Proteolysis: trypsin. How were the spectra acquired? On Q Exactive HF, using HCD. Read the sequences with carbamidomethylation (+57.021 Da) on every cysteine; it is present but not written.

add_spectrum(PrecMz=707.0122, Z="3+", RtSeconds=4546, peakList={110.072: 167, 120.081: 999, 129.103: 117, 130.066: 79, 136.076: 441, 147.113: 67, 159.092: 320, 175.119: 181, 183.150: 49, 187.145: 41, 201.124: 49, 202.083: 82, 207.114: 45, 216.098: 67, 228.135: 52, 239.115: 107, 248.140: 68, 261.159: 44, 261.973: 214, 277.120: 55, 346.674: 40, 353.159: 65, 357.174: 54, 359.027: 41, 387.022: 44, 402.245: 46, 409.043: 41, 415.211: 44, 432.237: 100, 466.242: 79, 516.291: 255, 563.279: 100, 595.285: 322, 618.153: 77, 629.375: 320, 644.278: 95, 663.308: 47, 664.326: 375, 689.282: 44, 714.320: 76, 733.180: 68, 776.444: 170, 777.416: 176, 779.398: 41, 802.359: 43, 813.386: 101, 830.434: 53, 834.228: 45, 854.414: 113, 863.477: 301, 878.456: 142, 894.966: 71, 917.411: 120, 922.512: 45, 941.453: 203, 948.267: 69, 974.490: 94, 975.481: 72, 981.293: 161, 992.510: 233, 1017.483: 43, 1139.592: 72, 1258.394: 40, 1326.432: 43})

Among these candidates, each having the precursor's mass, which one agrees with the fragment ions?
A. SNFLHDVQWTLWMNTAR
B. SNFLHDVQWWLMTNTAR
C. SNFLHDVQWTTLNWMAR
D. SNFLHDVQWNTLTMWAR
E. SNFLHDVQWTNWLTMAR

D, that is, SNFLHDVQWNTLTMWAR. The number of matched b and y ions is 6 for A, 6 for B, 7 for C, 11 for D and 7 for E.

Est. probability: 0.99
Interpreted peaks: imm. H 110.072, imm. F 120.081, imm. W 159.092, y1 175.119, b2 202.083, int(NT) 216.098, int(VQ) 228.135, int(FL) 261.159, y3-NH3 415.211, y3 432.237, y4 563.279, b11-NH3²⁺ 663.308, y5 664.326, b6 714.320, y6 777.416, b7 813.386, y7 878.456, b8 941.453, y8-H2O 974.490, y8-NH3 975.481, y8 992.510